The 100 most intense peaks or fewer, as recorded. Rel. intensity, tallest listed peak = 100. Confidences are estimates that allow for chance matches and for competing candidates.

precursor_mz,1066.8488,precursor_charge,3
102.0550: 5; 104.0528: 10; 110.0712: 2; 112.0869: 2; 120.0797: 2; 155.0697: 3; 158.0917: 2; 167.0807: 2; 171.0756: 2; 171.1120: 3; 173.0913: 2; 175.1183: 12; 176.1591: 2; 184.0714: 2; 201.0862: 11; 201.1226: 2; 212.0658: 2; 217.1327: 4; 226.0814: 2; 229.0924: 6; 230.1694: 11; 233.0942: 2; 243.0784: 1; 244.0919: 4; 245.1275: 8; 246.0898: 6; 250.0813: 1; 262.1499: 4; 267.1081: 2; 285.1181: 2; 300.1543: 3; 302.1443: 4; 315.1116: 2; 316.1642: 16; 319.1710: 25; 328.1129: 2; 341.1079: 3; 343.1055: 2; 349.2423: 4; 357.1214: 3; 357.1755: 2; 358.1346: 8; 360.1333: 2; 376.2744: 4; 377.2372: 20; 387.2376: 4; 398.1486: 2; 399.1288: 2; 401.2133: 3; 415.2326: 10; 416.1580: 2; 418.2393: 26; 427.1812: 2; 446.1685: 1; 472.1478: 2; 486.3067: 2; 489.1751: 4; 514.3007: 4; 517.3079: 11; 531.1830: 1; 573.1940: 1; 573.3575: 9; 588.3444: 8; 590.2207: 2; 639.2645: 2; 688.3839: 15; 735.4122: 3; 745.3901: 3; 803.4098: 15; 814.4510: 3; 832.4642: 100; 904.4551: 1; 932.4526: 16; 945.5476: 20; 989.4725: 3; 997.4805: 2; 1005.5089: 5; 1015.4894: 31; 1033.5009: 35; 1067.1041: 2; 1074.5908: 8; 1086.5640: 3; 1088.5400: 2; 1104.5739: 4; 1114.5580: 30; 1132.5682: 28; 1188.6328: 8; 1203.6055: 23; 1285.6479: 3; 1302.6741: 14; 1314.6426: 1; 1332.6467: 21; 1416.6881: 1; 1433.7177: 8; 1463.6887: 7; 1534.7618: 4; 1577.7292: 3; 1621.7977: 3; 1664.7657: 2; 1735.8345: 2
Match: [+229.1629]-FPVDDETVAEMNSTMNNEIPFAVVGSR
Estimated probability: 99%
Competing matches: none close
Modifications: a TMT 6/10/11-plex tag on the N-terminus | Formula: C135[13C]4H217N34[15N]O47S2 | Theoretical neutral mass: 3197.5212 Da | Error: +1.1 ppm | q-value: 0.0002 | Residues the ladder does not order: P2-V3
Peak annotations:
- y8, 832.4642
- b7, 1033.5009
- b7-18, 1015.4894
- b8-18, 1114.5580
- b8, 1132.5682
- y4, 418.2393
- y3, 319.1710
- b9, 1203.6055
- b10, 1332.6467
- b1, 377.2372
- y9, 945.5476
- b6, 932.4526
- internal PFA, 316.1642
- b4, 688.3839
- b5, 803.4098
- y12, 1302.6741
- y1, 175.1183
- y5, 517.3079
- whole tag, 230.1694
- internal AE, 201.0862
- internal PFAV, 415.2326
- imm. M, 104.0528
- b3, 573.3575
- y10, 1074.5908
- y6, 588.3444
- internal NNE, 358.1346
- y13, 1433.7177
- y11, 1188.6328
- internal PF, 245.1275
- b11, 1463.6887
- internal MN, 246.0898
- internal NN, 229.0924
- imm. E, 102.0550
- a7, 1005.5089
- internal NE, 244.0919
- a1, 349.2423
- internal PF-28, 217.1327
- y3-17, 302.1443
- internal PFAVV, 514.3007
- a8, 1104.5739
- y14, 1534.7618
- internal MNNE, 489.1751
- y2, 262.1499
- b12, 1577.7292
- internal VA, 171.1120
- internal VAE, 300.1543
- y15, 1621.7977
- y7, 735.4122
- y12-17, 1285.6479
- y8-18, 814.4510
- y4-17, 401.2133
- b13, 1664.7657
- y1-17, 158.0917
- imm. F, 120.0797
- y16, 1735.8345
- internal NEI, 357.1755
- internal TM, 233.0942
- imm. R-17, 112.0869
- internal MNN, 360.1333
- internal PVDD, 427.1812
- internal NE-18, 226.0814
- internal AE-28, 173.0913
- internal TV, 201.1226
- internal AEMN, 446.1685
- y13-17, 1416.6881
- b10-18, 1314.6426
- a6, 904.4551

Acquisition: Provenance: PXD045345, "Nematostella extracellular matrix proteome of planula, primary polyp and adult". The sample comes from Nematostella vectensis. The sample: material: decellularized mesoglea (extracellular matrix). The proteins underwent trypsin digestion. These spectra were measured on Q Exactive.